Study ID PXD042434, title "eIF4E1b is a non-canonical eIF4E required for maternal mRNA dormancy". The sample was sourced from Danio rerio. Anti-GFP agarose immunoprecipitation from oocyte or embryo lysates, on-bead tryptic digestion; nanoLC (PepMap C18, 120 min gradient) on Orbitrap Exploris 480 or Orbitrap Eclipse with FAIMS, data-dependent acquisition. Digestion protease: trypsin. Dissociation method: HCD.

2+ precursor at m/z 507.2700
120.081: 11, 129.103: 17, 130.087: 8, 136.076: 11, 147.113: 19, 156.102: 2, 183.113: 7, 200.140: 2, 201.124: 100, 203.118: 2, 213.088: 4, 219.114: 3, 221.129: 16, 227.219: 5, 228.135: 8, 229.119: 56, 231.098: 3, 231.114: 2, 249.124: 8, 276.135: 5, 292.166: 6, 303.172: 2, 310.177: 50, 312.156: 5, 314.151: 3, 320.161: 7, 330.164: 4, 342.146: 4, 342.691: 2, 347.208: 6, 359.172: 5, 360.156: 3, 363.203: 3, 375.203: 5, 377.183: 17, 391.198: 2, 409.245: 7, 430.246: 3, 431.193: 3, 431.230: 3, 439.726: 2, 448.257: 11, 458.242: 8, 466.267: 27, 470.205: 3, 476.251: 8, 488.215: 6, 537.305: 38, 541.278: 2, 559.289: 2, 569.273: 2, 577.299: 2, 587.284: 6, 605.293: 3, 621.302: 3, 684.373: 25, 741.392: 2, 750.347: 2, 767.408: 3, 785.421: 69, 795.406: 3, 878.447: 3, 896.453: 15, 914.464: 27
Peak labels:
y1 +K	147.113
y2 +Y	310.177
y3 +V	409.245
y4 +G	466.267
y5 +A	537.305
y6 +F	684.373
y6^2+	342.691
y7 +T	785.421
y8 +E	914.464
b2 +VE	229.119
b3 +T	330.164
b6 +FAG	605.293
y1-18	129.103
y1-17	130.087
y2-18	292.166
y4-18	448.257
y7-18	767.408
y8-18	896.453
b3-18	312.156
b6-18	587.284
a2	201.124
a6	577.299
internal ET-18	213.088
internal FA	219.114
internal TF-28	221.129
internal AGV	228.135
internal ET	231.098
internal TF-18	231.114
internal TF	249.124
internal FAG	276.135
internal TFA	320.161
internal FAGV	375.203
internal TFAG	377.183
internal AGVY	391.198
Imm-F	120.081
Imm-Y	136.076
What it could be:
  VETFAGVYK (prob. 99%)
PTMs: none; Elemental formula: C48H72N10O14; Theoretical neutral mass: 1012.5229 Da; Matched intensity: 86%; Bond coverage: 8 of 8; Source protein: Small ribosomal subunit protein eS7 (rps7, P62084); Measured neutral mass: 1012.525 Da; Order not fixed by the main ion series: none